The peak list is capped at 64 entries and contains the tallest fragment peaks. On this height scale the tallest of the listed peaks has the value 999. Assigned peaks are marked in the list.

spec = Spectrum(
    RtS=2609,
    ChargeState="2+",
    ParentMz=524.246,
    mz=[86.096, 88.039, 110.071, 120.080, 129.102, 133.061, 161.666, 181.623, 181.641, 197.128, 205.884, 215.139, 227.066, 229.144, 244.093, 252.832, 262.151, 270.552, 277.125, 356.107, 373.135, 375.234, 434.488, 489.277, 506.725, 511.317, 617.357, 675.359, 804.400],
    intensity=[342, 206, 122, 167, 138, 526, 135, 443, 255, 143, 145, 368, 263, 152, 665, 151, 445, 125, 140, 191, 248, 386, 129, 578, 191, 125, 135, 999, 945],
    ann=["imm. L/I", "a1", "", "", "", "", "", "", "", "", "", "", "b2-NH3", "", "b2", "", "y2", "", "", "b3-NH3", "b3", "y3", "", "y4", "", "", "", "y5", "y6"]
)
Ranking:
  DQEWNISR | firm, 99%
Modifications: none
Calculated mass: 1046.4781 Da
Explained intensity: 59%
Bonds covered: 5 of 7
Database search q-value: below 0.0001

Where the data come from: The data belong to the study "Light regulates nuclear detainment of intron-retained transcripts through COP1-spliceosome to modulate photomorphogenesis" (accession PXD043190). Source species: Arabidopsis thaliana. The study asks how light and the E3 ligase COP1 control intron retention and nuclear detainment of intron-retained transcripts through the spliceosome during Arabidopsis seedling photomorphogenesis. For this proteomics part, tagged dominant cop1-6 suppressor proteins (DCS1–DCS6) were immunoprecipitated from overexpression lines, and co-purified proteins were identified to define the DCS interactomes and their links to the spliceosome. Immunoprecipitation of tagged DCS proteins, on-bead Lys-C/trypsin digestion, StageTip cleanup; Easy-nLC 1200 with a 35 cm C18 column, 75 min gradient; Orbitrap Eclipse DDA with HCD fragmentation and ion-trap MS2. Conditions of this sample: genotype: DCS1 overexpression (YFP tag); treatment: immunoprecipitation bait DCS1 (YFP tag). Peptides were generated by digestion with trypsin. These are HCD spectra.